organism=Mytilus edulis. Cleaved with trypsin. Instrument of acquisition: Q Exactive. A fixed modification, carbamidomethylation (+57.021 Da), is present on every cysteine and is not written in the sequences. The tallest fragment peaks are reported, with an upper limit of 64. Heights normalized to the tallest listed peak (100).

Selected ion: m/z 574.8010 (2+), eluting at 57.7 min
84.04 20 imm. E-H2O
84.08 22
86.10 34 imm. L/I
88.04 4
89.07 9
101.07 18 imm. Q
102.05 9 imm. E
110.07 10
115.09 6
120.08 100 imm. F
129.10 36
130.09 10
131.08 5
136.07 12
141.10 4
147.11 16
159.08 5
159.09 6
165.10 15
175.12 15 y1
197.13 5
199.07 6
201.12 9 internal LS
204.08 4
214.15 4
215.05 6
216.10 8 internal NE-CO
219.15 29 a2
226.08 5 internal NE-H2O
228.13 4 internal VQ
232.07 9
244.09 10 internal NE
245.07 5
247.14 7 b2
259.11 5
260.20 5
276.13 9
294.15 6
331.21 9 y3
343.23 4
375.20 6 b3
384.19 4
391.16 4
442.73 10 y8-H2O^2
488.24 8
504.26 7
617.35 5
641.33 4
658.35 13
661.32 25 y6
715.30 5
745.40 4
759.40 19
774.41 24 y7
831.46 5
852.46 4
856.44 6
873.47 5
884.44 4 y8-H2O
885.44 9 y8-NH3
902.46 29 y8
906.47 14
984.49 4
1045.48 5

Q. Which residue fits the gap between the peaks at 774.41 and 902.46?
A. A residue mass of 128.06, that of glutamine (Q), matches the observed gap of 128.05.

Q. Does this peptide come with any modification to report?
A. No modifications to list.

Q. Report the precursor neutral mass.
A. 1147.587 Da, the result of (m/z minus 1.00728) times 2.

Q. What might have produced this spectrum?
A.
#1 FVQLSNEGVR - 0.90

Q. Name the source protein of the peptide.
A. Angiotensin-converting enzyme (MEDL_50606, A0A8S3UBH4), residues 1383 to 1392 (other genes whose proteins hold it: 1).

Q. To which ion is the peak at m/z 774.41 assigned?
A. m/z 774.41 represents y7, namely the last 7 residues (LSNEGVR), charge 1+.

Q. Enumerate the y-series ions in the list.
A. y1, y3, y6, y7 and y8.